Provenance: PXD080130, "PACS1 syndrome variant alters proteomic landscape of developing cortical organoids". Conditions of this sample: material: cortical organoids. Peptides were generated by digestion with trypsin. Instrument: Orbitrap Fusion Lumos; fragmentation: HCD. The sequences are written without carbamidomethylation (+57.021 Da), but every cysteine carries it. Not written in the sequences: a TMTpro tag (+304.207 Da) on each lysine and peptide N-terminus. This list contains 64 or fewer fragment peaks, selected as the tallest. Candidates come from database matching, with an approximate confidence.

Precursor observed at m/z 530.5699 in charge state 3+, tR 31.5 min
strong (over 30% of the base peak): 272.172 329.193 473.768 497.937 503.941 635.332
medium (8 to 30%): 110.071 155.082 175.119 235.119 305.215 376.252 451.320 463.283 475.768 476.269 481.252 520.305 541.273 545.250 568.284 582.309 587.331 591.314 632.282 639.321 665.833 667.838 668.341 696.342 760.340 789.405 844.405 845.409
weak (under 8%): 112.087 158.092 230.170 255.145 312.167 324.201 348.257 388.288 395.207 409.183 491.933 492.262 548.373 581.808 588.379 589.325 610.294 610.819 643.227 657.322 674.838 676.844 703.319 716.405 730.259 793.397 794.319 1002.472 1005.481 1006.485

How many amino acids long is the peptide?
Length: 13 residues.

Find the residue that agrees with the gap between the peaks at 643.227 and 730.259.
Observed difference: 87.032. Matching residue: serine (S). Residue mass: 87.032.

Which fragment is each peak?
175.119 (y1 +R); 272.172 (y2 +P); 643.227 (y5 +GM[Oxidation]S[Phospho]); 730.259 (y6 +S); 376.252 (b1 +A); 463.283 (b2 +S); 520.305 (b3 +G); 635.332 (b4 +D); 789.405 (b6 +PG); 158.092 (y1-NH3); 255.145 (y2-NH3); 545.250 (y5-H3PO4); 632.282 (y6-H3PO4); 703.319 (y7-H3PO4); 760.340 (y8-H3PO4); 794.319 (y8-CH4SO); 348.257 (a1); 112.087 (imm(R-NH3)); 305.215 (tag ion)

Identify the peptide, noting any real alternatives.
ASGDPGASGM[Oxidation]S[Phospho]PR (0.99)

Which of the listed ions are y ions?
y1, y2, y5 and y6.

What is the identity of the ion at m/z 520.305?
Identity of m/z 520.305: b3 - the first 3 residues (ASG), charge 1+.

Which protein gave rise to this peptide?
Putative RNA-binding protein 15B (RBM15B, Q8NDT2), residues 99 to 111.

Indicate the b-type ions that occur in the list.
b1, b2, b3, b4 and b6.